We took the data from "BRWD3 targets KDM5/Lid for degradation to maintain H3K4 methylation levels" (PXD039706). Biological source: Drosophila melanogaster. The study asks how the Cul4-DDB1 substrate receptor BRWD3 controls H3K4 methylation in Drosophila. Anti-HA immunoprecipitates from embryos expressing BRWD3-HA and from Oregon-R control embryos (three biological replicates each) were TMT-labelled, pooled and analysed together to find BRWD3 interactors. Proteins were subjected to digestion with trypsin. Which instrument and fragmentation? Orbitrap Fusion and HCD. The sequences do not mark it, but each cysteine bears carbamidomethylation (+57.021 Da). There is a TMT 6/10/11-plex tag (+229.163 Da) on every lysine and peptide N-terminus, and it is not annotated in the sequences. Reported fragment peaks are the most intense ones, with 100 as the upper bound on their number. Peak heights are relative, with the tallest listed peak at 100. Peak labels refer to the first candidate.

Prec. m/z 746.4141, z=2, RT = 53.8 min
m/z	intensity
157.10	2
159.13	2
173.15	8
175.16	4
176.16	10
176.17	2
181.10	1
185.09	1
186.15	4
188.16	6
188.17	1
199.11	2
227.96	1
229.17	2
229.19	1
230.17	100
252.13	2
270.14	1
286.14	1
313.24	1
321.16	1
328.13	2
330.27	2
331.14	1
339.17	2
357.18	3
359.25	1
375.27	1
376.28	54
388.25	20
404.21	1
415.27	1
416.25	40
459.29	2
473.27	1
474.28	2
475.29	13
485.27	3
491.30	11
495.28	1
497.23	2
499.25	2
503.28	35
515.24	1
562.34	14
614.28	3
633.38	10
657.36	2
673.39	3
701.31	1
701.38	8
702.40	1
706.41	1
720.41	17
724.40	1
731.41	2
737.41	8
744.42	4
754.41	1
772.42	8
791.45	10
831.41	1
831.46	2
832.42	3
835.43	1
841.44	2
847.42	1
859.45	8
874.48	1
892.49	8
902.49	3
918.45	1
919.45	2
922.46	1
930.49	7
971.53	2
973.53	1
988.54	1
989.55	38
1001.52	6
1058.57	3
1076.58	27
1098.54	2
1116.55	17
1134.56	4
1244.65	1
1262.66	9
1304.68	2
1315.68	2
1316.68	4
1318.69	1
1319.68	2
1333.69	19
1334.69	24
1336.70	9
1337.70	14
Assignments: {"int SP-CO": 157.10, "int PT-H2O": 181.10, "int SP": 185.09, "int PT": 199.11, "intact tag": 230.17, "int PTA-H2O": 252.13, "int PTA": 270.14, "int SPT": 286.14, "int SPTA": 357.18, "y1-NH3": 359.25, "y1": 376.28, "a1": 388.25, "b1": 416.25, "y2-NH3": 474.28, "a2": 475.29, "b2-H2O": 485.27, "y2": 491.30, "y8^2+": 495.28, "int PTASAA": 499.25, "b2": 503.28, "y3": 562.34, "y4": 633.38, "a4": 673.39, "b4": 701.38, "y5-H2O": 702.40, "y5": 720.41, "precursor-H2O^2+": 737.41, "a5": 744.42, "b5-H2O": 754.41, "b5": 772.42, "y6": 791.45, "b6-H2O": 841.44, "b6": 859.45, "y7-H2O": 874.48, "y7": 892.49, "a7": 902.49, "b7": 930.49, "y8-H2O": 971.53, "a8": 973.53, "y8": 989.55, "b8": 1001.52, "y9-H2O": 1058.57, "y9": 1076.58, "b9-H2O": 1098.54, "b9": 1116.55}
Top candidate: WSPTASAADK
Certainty: 99%
PTMs: only the fixed ones
Share of listed intensity explained: 74%
Backbone bonds with an ion: 9 of 9
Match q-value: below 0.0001
Protein match: Staphylococcal nuclease domain-containing protein 1 (Tudor-SN, Q9W0S7)
Neutral mass: 1490.814 Da